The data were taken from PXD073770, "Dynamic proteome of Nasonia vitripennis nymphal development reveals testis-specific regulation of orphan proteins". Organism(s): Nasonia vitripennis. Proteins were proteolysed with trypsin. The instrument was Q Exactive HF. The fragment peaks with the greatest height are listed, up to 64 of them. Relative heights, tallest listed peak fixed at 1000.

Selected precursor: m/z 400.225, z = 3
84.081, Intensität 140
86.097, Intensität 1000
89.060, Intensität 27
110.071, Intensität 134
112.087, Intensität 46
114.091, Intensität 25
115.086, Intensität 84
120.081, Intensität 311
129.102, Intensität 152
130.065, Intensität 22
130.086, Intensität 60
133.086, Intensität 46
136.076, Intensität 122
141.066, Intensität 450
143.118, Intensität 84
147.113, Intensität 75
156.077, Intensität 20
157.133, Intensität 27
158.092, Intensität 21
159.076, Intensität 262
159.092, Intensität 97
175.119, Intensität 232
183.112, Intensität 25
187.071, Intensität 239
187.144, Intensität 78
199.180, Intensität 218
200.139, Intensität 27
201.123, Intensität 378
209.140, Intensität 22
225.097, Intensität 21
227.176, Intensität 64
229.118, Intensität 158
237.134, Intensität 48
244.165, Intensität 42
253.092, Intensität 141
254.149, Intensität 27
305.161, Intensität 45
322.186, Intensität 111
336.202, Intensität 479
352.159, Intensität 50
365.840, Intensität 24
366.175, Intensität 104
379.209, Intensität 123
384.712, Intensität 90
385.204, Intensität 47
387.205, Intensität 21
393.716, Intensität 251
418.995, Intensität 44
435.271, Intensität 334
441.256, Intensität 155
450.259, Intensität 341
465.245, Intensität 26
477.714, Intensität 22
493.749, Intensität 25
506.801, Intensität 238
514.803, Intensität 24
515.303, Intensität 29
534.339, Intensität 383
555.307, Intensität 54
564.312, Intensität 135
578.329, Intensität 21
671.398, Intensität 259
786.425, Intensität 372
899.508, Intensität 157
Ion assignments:
175.119 y_1
322.186 y_2
435.271 y_3
534.339 y_4
671.398 y_5
336.202 y_5^2+
786.425 y_6
393.716 y_6^2+
899.508 y_7
450.259 y_7^2+
506.801 y_8^2+
564.312 y_9^2+
187.071 b_2
158.092 y_1-NH3
305.161 y_2-NH3
384.712 y_6-H2O^2+
385.204 y_6-NH3^2+
441.256 y_7-H2O^2+
555.307 y_9-H2O^2+
159.076 a_2
199.180 internal IL-CO
201.123 internal DI-CO
209.140 internal HV-CO
225.097 internal DH-CO
227.176 internal IL
229.118 internal DI
237.134 internal HV
253.092 internal DH
352.159 internal DHV
366.175 internal LDH
465.245 internal LDHV
86.097 imm. L/I
110.071 imm. H
112.087 imm. R-NH3
120.081 imm. F
Candidate: ADILDHVLFR
Chance of being right: 99%
Alternatives: none
Modified residues: none; Molecular formula: C55H87N15O15; Intensity explained: 78%; Bond coverage: 9 of 9; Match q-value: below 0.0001